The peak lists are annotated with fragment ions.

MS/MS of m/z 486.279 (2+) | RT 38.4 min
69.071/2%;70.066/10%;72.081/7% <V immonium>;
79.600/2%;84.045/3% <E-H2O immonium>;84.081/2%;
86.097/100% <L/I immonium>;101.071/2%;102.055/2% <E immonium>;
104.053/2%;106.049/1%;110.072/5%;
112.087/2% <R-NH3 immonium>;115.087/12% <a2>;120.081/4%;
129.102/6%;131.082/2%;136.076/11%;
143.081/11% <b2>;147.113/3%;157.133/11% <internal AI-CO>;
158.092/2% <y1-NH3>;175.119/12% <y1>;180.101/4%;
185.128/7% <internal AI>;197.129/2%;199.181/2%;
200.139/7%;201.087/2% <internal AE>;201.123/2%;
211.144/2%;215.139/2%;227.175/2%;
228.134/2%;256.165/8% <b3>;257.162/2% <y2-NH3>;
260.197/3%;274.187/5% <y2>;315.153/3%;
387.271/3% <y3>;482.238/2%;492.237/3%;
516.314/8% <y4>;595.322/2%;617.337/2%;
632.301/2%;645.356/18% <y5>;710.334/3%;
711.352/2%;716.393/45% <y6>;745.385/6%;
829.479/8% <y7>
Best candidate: AAIAEEIVR, probability 0.99
Elemental formula: C42H74N12O14
Monoisotopic mass: 970.5447 Da
Explained intensity: 72%
Stretches of unproven order: none

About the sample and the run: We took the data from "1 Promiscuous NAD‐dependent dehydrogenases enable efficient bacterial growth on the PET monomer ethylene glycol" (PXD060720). The biological material was derived from Paracoccus denitrificans SD1. enzyme=trypsin. Fragmentation was carried out by HCD, with Orbitrap Exploris 480 as the instrument.